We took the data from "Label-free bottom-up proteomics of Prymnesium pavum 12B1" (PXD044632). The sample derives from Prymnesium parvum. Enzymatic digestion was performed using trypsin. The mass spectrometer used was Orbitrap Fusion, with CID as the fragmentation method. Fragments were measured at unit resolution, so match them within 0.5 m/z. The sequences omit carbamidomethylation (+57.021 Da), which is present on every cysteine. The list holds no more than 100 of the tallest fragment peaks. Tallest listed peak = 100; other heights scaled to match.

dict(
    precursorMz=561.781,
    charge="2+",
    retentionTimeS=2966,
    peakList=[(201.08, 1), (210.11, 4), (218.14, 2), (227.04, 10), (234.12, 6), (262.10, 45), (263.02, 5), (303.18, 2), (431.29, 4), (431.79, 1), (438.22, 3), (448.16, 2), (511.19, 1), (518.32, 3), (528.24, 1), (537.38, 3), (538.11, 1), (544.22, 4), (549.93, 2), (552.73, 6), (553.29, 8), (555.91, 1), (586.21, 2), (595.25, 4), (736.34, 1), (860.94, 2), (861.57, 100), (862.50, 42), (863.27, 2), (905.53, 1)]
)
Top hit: TCPNIVGYAK [high]
Mods: only the fixed ones | Calculated monoisotopic mass: 1121.5539 Da | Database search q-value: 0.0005 | Protein: Glycerol-3-phosphate dehydrogenase [NAD(+)] (AB1Y20_003030, A0AB34J9N5) | Species: Prymnesium parvum | Neutral mass: 1121.547 Da
Fragment ions: y2 = 218.14, y4 = 438.22, y5 = 537.38, y8 = 861.57, y8 2+ = 431.29, b2 = 262.10, a2 = 234.12, prec-H2O 2+ = 552.73, y8 isotope = 862.50